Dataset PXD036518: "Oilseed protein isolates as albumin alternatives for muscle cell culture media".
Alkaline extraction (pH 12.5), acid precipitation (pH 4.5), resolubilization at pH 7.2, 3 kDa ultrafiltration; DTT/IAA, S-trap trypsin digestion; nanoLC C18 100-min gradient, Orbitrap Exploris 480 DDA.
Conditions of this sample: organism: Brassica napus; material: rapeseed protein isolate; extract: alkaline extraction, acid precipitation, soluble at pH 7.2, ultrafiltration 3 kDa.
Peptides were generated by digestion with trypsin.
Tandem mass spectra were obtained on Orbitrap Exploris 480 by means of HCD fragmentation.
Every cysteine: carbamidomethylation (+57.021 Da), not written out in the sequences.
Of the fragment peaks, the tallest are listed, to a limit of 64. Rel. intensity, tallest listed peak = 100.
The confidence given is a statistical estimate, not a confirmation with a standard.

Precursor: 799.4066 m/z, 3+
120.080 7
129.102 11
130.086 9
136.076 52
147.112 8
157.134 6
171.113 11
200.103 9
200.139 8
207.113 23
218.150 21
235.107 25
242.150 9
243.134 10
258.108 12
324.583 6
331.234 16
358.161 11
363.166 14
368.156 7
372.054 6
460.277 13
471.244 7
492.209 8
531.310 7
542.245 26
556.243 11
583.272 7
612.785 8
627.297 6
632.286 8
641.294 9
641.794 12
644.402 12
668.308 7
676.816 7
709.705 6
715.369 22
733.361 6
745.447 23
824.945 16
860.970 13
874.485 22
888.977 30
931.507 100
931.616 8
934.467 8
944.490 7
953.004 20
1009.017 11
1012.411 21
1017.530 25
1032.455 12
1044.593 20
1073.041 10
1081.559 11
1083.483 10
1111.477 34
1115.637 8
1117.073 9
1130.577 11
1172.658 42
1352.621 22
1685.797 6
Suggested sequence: unassigned